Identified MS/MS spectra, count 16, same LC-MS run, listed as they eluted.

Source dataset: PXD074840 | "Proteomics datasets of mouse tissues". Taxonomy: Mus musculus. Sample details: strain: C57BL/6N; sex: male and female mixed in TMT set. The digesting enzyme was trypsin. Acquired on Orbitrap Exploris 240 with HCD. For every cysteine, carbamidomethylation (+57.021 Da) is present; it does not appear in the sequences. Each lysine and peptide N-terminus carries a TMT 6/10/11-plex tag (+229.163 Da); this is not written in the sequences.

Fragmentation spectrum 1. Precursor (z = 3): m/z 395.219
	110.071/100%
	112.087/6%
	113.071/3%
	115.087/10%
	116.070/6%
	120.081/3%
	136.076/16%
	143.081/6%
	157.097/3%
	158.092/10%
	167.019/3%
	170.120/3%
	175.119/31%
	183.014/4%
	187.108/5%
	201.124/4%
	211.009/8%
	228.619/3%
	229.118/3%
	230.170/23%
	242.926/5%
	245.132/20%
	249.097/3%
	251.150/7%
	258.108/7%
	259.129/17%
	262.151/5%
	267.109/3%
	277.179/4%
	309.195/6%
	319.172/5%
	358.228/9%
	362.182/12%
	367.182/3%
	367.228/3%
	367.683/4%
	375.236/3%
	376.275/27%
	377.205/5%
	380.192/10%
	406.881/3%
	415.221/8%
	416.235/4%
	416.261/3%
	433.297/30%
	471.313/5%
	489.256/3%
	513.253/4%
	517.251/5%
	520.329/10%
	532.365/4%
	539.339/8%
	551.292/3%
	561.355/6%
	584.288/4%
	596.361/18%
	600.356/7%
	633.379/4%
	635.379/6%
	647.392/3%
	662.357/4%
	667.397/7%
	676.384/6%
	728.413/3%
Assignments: H immonium 110.071; R-NH3 immonium 112.087; y1-NH3 158.092; y1 175.119; y4^2+ 228.619; cleaved tag 230.170; internal EAG 258.108; y3 319.172; b1 358.228; b2 471.313; y5 513.253; y6 584.288; b3 600.356; b5 728.413
Proposed peptides:
1. QLEAGHSGR - confident
Precursor neutral mass: 1182.635 Da

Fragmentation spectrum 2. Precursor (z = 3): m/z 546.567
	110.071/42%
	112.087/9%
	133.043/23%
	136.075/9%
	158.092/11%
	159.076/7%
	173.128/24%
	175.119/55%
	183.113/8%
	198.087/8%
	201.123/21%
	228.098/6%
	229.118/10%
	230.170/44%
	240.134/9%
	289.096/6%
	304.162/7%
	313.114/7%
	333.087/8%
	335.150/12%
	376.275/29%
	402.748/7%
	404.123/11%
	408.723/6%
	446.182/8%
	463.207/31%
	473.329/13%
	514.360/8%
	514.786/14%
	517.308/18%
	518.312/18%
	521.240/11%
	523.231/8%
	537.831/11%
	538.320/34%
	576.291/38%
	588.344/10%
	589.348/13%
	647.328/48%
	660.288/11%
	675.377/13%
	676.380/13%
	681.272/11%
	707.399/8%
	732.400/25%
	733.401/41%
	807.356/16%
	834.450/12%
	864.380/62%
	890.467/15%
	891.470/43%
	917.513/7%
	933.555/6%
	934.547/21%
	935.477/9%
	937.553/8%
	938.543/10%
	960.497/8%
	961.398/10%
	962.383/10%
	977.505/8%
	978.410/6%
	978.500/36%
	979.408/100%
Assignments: H immonium 110.071; R-NH3 immonium 112.087; C(cam) immonium 133.043; y1-NH3 158.092; y1 175.119; cleaved tag 230.170; y2 335.150; b2 521.240; y4 523.231; y5 660.288; b3 681.272; b6 978.410
Proposed peptides:
1. CMCPAEHTSCR - probable
Precursor neutral mass: 1636.679 Da

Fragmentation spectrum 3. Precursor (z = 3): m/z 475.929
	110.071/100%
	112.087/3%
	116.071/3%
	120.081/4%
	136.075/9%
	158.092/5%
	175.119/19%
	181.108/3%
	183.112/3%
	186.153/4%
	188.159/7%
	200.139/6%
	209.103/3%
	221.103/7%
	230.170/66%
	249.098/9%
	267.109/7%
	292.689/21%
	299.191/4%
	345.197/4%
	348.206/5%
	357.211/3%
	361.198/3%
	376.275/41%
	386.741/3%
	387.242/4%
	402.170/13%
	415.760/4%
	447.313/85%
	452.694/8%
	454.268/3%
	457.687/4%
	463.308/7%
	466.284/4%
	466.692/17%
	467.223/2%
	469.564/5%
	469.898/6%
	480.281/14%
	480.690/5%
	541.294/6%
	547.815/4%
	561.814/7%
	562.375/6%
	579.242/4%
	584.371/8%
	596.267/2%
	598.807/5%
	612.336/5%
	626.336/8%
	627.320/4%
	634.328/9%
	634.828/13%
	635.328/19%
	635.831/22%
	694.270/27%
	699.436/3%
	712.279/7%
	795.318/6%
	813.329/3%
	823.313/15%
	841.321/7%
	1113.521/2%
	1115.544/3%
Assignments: R-NH3 immonium 112.087; Y immonium 136.075; y1-NH3 158.092; y1 175.119; cleaved tag 230.170; b1 345.197; y6^3+ 361.198; b3^2+ 415.760; y3 467.223; b4^2+ 480.281; y6^2+ 541.294; b5^2+ 561.814; y4-NH3 579.242; y4 596.267; b6^2+ 626.336
Proposed peptides:
1. DKQEYER - probable
Precursor neutral mass: 1424.765 Da

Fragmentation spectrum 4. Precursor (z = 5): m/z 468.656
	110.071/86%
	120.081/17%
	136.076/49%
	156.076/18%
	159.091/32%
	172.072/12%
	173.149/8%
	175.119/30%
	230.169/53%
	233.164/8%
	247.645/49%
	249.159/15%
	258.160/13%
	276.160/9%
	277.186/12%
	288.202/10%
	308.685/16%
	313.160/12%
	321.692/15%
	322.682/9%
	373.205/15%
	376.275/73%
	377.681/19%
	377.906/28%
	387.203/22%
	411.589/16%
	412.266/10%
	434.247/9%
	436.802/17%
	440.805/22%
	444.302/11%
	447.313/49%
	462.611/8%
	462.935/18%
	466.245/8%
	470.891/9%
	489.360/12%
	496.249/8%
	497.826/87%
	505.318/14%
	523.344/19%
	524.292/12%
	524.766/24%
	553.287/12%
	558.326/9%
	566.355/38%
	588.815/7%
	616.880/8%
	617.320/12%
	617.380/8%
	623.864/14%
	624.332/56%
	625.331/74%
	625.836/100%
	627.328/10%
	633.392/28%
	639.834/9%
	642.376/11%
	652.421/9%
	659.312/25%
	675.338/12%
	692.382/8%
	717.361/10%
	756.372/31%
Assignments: H immonium 110.071; Y immonium 136.076; y1 175.119; cleaved tag 230.169; y3^2+ 247.645; b6^2+ 434.247; b2 444.302; y11^3+ 553.287
Proposed peptides:
1. ITHTGQVYDEKDYRR - probable
Precursor neutral mass: 2338.244 Da

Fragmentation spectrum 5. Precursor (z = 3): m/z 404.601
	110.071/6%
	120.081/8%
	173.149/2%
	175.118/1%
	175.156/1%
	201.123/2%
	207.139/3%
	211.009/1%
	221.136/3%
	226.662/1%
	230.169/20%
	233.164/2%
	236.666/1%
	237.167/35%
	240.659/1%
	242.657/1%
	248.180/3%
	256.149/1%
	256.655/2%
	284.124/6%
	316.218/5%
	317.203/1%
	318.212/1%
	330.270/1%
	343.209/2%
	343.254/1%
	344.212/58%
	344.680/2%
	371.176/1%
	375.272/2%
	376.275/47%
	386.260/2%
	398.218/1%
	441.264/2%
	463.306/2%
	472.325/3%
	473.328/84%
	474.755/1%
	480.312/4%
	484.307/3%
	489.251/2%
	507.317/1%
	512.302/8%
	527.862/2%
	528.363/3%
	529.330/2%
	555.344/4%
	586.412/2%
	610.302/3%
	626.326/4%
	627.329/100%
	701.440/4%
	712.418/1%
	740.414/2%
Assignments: H immonium 110.071; cleaved tag 230.169; b2^2+ 240.659; b1 343.254; y1 376.275; y2 463.306; b2 480.312
Proposed peptides:
1. IHVAVSK - probable
Precursor neutral mass: 1210.781 Da
Probable second peptide in the scan: NPADLPK/3 at m/z 404.92, with b2 441.264; y2 473.328; b3 512.302; y3 586.412; b4 627.329; y4 701.440; b5 740.414

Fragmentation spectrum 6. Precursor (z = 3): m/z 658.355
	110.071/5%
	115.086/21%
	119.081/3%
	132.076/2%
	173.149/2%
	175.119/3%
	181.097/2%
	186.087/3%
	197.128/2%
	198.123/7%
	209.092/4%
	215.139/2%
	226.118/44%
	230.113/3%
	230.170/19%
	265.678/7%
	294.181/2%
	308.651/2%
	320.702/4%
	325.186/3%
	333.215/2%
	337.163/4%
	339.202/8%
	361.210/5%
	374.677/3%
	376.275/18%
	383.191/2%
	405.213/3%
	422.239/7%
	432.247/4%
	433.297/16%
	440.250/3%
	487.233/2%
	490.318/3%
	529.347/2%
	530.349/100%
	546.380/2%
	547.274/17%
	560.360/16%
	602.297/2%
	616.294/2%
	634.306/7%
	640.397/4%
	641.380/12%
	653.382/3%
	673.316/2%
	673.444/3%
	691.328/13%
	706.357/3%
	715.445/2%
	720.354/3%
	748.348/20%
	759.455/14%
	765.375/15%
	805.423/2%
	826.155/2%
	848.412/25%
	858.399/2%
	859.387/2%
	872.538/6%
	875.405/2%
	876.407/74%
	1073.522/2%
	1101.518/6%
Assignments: internal GQ 186.087; internal LT-H2O 197.128; internal QP-CO 198.123; internal LT 215.139; internal QP 226.118; internal TQ 230.113; cleaved tag 230.170; y3^2+ 265.678; a1 333.215; internal PQL 339.202; b1 361.210; y1 376.275; b2 432.247; y2 433.297; internal PQLT 440.250; y3 530.349; b3 547.274; b4-H2O 616.294; b4 634.306; y4-H2O 640.397; y4-NH3 641.380; b5-H2O 673.316; b5 691.328; a6 720.354; b6 748.348; y5 759.455; a7 848.412; b7-H2O 858.399; b7-NH3 859.387; y6 872.538; b7 876.407; a9 1073.522; b9 1101.518
Proposed peptides:
1. MADSGGQPQLTQPGK - confident
Precursor neutral mass: 1972.043 Da

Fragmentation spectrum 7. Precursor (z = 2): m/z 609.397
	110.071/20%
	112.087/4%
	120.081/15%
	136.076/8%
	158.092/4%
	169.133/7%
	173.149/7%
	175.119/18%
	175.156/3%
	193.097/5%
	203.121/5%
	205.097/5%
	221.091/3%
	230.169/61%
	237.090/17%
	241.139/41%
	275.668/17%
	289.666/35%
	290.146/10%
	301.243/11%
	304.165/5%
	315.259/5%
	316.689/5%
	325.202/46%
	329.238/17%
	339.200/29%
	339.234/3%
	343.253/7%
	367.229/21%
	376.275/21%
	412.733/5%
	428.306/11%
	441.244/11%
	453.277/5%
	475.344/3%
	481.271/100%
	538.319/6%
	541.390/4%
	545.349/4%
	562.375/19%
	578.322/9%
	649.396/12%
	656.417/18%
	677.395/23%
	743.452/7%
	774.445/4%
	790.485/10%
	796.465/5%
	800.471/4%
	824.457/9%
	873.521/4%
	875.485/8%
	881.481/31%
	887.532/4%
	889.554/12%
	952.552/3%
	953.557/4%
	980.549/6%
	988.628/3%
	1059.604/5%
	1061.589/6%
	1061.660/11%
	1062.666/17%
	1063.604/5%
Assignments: cleaved tag 230.169; a1 301.243; b1 329.238; y1 376.275; b2 428.306; y2 475.344; b3 541.390; y3-NH3 545.349; y3 562.375; b4 656.417; b5 743.452; y5 790.485; y6 889.554
Proposed peptides:
1. VVLDSVK - confident
Precursor neutral mass: 1216.779 Da
Probable second peptide in the scan: HNPVFGVMS/2 at m/z 608.82, with y2 237.090; b2 481.271; b3 578.322; b4 677.395; b5 824.457; b6 881.481; b7 980.549

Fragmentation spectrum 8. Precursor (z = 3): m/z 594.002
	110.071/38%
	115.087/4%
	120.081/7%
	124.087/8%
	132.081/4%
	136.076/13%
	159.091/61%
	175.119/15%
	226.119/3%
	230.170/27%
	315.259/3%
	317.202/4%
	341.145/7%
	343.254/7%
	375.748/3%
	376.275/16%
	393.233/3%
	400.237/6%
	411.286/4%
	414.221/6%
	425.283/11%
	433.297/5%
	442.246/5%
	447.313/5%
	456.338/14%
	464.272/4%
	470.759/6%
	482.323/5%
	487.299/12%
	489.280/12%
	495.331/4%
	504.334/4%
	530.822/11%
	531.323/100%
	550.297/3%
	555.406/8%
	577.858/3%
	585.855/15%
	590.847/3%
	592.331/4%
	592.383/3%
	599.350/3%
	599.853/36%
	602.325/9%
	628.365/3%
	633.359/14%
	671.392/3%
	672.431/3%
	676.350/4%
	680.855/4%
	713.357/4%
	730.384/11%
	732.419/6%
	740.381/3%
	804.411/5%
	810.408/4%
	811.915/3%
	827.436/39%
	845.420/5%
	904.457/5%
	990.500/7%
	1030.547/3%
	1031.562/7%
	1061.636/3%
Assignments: Y immonium 136.076; cleaved tag 230.170; y1 376.275; y2 433.297; y3 504.334; b4 676.350; b6 904.457
Proposed peptides:
1. ADPYVEITGTAGK - probable
Precursor neutral mass: 1778.984 Da
Probable second peptide in the scan: YKVPDHWYPQDLQAR/4 at m/z 594.32, with y1 175.119; y4 487.299; y5 602.325; y6 730.384; y7 827.436; y8 990.500; b5 1061.636

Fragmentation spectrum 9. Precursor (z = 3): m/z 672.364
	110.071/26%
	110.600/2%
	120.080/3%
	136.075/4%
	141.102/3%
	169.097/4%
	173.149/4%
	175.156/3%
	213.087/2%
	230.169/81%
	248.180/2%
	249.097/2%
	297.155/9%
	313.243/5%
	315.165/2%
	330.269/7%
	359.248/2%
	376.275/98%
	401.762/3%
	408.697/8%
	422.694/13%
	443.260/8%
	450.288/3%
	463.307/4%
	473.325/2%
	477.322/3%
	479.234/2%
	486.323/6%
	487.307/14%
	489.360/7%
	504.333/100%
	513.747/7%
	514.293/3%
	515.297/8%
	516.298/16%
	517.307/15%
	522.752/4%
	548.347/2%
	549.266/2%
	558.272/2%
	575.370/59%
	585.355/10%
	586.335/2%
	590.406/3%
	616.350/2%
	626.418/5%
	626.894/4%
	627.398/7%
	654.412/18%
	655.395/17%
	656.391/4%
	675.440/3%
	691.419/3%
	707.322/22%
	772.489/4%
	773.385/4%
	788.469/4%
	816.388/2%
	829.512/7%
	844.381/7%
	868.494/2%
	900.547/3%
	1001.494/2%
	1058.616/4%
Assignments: H immonium 110.071; cleaved tag 230.169; internal AAGP 297.155; y1-NH3 359.248; y1 376.275; b5^2+ 422.694; b6^2+ 479.234; y2 489.360; b7-H2O^2+ 513.747; b7^2+ 522.752; b8-H2O^2+ 549.266; b8^2+ 558.272; y3 675.440; b4 707.322; y4 772.489; a5 816.388; y5 829.512; b5 844.381; y6 900.547; y8 1058.616
Proposed peptides:
1. CTTDHISAAGPWLK - confident
Precursor neutral mass: 2014.070 Da

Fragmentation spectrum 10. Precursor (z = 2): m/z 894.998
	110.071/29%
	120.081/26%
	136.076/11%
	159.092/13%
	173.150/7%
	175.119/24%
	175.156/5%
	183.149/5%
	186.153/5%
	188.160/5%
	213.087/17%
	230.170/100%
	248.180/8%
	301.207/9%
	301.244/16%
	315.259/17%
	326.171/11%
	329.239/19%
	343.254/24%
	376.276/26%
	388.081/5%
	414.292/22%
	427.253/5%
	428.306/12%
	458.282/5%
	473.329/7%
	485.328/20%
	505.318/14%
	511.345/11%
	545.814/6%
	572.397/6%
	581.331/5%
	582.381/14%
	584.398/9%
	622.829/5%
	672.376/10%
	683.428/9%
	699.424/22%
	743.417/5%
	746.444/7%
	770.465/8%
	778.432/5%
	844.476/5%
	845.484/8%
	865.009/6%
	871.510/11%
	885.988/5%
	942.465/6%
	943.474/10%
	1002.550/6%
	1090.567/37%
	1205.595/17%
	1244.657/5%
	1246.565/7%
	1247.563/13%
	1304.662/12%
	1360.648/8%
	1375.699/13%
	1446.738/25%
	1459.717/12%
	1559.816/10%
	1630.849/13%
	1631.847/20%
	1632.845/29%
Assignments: y1 175.119; cleaved tag 230.170; a1 315.259; b1 343.254; b2 414.292; b3 485.328; b4 584.398; b5 699.424; b6 770.465; b7 871.510; p-H2O^2+ 885.988; b8 1002.550; y10 1090.567; y11 1205.595; b10 1244.657; y12 1304.662; y13 1375.699; y14 1446.738
Proposed peptides:
1. LAAVDATMNQVLASR - confident
Precursor neutral mass: 1787.981 Da

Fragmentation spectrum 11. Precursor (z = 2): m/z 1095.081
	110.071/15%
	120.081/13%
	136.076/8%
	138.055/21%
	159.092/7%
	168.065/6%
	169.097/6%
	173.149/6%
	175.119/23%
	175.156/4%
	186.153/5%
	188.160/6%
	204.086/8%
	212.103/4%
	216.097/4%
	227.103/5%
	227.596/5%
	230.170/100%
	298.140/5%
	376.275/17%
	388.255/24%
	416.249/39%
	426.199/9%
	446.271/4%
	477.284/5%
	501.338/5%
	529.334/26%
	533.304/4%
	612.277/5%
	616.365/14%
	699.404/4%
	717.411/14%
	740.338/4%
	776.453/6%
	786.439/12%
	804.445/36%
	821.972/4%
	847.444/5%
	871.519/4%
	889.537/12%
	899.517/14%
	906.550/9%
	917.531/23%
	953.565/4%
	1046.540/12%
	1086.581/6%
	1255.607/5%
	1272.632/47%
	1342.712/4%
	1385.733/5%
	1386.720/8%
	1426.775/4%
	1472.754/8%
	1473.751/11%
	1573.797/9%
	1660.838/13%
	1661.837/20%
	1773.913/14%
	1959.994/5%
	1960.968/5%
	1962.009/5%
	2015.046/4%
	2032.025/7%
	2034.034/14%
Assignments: W immonium 159.092; y1 175.119; internal QS 216.097; internal PE 227.103; cleaved tag 230.170; internal PEA 298.140; a1 388.255; b1 416.249; internal PEAQ 426.199; y4 446.271; a2 501.338; b2 529.334; y5 533.304; internal PEAQW 612.277; b3 616.365; b4-H2O 699.404; b4 717.411; internal PEAQWQ 740.338; a5 776.453; b5-H2O 786.439; b5 804.445; y7 847.444; a6 889.537; b6-H2O 899.517; b6 917.531; y9 1046.540; y11-NH3 1255.607; y11 1272.632; b10 1342.712; y13 1472.754; y13 M+1 1473.751; y14 1573.797; y15 1660.838; y15 M+1 1661.837; y16 1773.913; b16 2015.046
Proposed peptides:
1. WLSTSIPEAQWQSSLAR - confident
Precursor neutral mass: 2188.147 Da

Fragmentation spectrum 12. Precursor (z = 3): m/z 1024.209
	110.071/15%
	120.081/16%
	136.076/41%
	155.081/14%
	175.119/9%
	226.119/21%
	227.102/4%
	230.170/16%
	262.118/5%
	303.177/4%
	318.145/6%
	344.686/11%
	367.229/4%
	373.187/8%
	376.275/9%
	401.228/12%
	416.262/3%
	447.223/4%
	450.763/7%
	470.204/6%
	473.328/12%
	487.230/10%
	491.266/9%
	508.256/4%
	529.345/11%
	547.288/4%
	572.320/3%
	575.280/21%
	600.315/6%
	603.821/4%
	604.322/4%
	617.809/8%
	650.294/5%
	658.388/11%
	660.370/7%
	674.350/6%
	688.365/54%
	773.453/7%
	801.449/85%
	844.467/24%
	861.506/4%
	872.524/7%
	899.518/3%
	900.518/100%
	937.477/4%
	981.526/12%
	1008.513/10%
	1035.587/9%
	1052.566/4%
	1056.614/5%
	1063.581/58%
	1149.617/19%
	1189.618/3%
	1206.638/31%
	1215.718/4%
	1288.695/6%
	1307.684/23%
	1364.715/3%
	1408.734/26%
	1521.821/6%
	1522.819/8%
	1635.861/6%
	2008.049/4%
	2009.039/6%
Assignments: H immonium 110.071; F immonium 120.081; Y immonium 136.076; internal PG 155.081; y1 175.119; internal PGA 226.119; cleaved tag 230.170; internal FN 262.118; y2 303.177; internal YPG 318.145; internal PGAF 373.187; y3 416.262; b2 447.223; internal PGAFN 487.230; y7^2+ 491.266; y4 529.345; a3 547.288; b3 575.280; internal PGAFNL 600.315; y10^2+ 603.821; y10^2+ M+1 604.322; y5 658.388; a4 660.370; b4 688.365; a5 773.453; b5 801.449; y6 844.467; a6 872.524; b6 900.518; y7 981.526; a7 1035.587; y8 1052.566; b7 1063.581; y9 1149.617; y10-NH3 1189.618; y10 1206.638; b10 1288.695; y11 1307.684; y12 1408.734; y13 1521.821; y13 M+1 1522.819; y14 1635.861; y18 2008.049; y18 M+1 2009.039
Proposed peptides:
1. GCQLLVYPGAFNLTTGPAHWELLQR - confident
Precursor neutral mass: 3069.605 Da

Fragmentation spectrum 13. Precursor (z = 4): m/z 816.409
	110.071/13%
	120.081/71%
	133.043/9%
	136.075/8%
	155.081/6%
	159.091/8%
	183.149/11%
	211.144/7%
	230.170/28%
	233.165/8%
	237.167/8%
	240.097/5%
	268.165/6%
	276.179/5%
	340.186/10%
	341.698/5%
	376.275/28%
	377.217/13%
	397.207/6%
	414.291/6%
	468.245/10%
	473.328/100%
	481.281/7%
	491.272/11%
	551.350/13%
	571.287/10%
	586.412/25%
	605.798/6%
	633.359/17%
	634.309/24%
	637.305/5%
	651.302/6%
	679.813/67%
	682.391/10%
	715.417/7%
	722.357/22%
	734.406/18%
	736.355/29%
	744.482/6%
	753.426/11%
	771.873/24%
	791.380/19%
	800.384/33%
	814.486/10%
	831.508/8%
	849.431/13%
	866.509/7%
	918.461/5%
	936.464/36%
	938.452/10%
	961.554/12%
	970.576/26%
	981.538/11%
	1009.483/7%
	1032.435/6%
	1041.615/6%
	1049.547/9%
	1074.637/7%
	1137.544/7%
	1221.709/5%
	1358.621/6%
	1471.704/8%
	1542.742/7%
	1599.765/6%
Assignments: H immonium 110.071; F immonium 120.081; C(cam) immonium 133.043; internal GP 155.081; internal PL-CO 183.149; internal PL 211.144; cleaved tag 230.170; y2^2+ 237.167; internal GPL 268.165; b3^2+ 276.179; internal PLE 340.186; b4^2+ 341.698; y1 376.275; b5^2+ 377.217; internal GPLE 397.207; b2 414.291; internal PLEQ 468.245; y2 473.328; b7^2+ 491.272; b3 551.350; b8^2+ 571.287; y3 633.359; b9^2+ 651.302; b10^2+ 679.813; b4 682.391; y4 734.406; b11^2+ 736.355; b5 753.426; b12^2+ 771.873; b13-H2O^2+ 791.380; b13^2+ 800.384; y5 849.431; b6 866.509; y6-H2O 918.461; y6 936.464; b7 981.538; y7 1049.547; b10 1358.621; b11 1471.704; b12 1542.742; b13 1599.765
Proposed peptides:
1. AIHMALDCCGIAGPLEQFISDTCPK - confident
Precursor neutral mass: 3261.607 Da

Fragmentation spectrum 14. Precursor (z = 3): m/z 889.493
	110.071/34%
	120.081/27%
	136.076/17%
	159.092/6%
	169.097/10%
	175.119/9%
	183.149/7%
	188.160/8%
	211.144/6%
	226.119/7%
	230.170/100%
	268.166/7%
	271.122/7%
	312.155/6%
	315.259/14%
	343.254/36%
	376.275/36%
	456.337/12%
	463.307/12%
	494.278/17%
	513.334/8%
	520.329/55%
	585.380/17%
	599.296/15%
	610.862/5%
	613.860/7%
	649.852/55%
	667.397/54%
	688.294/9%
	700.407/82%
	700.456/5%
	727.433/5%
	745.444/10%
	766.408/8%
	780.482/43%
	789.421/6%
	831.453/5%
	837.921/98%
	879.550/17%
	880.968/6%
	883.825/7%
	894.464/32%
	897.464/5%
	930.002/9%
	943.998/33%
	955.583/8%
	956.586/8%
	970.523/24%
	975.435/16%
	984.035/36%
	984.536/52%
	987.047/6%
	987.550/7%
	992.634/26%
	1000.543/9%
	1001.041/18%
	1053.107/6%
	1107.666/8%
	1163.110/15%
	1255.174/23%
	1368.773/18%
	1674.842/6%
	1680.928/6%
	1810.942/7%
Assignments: F immonium 120.081; cleaved tag 230.170; internal PVD 312.155; a1 315.259; b1 343.254; y1 376.275; b2 456.337; y2 463.307; b6^2+ 494.278; y3 520.329; b3 585.380; b9^2+ 649.852; y4 667.397; internal PVDNFD 688.294; b4 700.407; y5 780.482; b5 831.453; b12^2+ 837.921; y6 879.550; p-NH3^3+ 883.825; b13^2+ 894.464; b14^2+ 943.998; b6-NH3 970.523; y15^2+ 984.035; y15^2+ M+1 984.536; b6 987.550; y7 992.634; b15^2+ 1000.543; b15^2+ M+1 1001.041; y8 1107.666; y10 1368.773; b12 1674.842
Proposed peptides:
1. ILEDMRPVDNFDLVLFGSK - confident
Precursor neutral mass: 2665.457 Da

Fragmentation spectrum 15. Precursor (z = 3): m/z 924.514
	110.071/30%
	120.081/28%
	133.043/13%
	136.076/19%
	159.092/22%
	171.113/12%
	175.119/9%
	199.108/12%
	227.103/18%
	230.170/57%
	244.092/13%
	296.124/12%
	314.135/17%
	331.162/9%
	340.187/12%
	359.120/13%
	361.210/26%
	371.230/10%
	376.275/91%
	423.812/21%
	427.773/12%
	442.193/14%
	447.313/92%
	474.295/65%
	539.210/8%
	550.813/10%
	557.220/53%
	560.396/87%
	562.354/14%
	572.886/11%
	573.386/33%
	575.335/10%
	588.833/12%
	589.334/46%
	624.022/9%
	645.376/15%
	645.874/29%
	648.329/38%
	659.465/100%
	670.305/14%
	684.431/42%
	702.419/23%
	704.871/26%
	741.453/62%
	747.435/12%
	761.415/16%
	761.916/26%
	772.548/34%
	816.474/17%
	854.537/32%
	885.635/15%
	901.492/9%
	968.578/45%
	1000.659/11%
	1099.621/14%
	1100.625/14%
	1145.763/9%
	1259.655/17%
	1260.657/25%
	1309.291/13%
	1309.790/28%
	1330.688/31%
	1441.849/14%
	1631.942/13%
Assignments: C(cam) immonium 133.043; internal IG 171.113; internal PT 199.108; cleaved tag 230.170; internal DQ 244.092; internal PTD-H2O 296.124; internal PTD 314.135; internal DQD 359.120; b1 361.210; y1 376.275; internal PTDQ 442.193; y2 447.313; b2 474.295; internal PTDQD 557.220; y3 560.396; y4 659.465; internal PTDQDL 670.305; b4 684.431; b5 741.453; y5 772.548; b6 854.537; y6 885.635; b7 968.578; y7 1000.659; b8 1099.621; b8 M+1 1100.625; b9 1259.655; b9 M+1 1260.657; b10 1330.688; y11 1441.849
Proposed peptides:
1. MLPIGLNMCAPTDQDLIVLAK - confident
Precursor neutral mass: 2770.520 Da

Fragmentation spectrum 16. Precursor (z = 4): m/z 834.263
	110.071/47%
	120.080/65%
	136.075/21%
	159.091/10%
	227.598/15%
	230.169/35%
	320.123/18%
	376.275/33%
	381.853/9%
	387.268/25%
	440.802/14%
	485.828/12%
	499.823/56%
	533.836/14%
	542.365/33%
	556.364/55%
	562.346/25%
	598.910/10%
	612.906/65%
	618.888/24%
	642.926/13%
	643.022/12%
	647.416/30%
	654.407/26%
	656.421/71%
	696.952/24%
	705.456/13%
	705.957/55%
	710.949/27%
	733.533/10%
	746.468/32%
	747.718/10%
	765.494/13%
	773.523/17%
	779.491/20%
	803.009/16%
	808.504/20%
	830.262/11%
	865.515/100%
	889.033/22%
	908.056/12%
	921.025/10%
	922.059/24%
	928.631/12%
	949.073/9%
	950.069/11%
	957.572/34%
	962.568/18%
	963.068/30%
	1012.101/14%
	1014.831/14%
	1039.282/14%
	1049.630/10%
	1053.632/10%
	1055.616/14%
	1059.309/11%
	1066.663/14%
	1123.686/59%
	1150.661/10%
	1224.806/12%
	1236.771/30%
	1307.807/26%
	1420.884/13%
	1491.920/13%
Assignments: F immonium 120.080; cleaved tag 230.169; internal FGD 320.123; y1 376.275; b3^2+ 387.268; y3^2+ 440.802; b5^2+ 499.823; y5^2+ 533.836; b6^2+ 556.364; y6^2+ 562.346; b7^2+ 612.906; y7^2+ 618.888; b8-H2O^2+ 647.416; y8^2+ 654.407; b8^2+ 656.421; b9-H2O^2+ 696.952; b9^2+ 705.957; y9^2+ 710.949; y2 733.533; y10^2+ 746.468; b3 773.523; b10^2+ 779.491; y11^2+ 803.009; b12^2+ 865.515; y13^2+ 889.033; b13^2+ 922.059; b14^2+ 957.572; y14^2+ 962.568; y14^2+ M+1 963.068; y15^2+ 1012.101; b16^2+ 1049.630; y16^2+ 1055.616; y5 1066.663; y6 1123.686; b7 1224.806; y7 1236.771; y8 1307.807; y9 1420.884; y10 1491.920
Proposed peptides:
1. SVKPQILSVFGDIALAIGGEFKK - confident
Precursor neutral mass: 3333.023 Da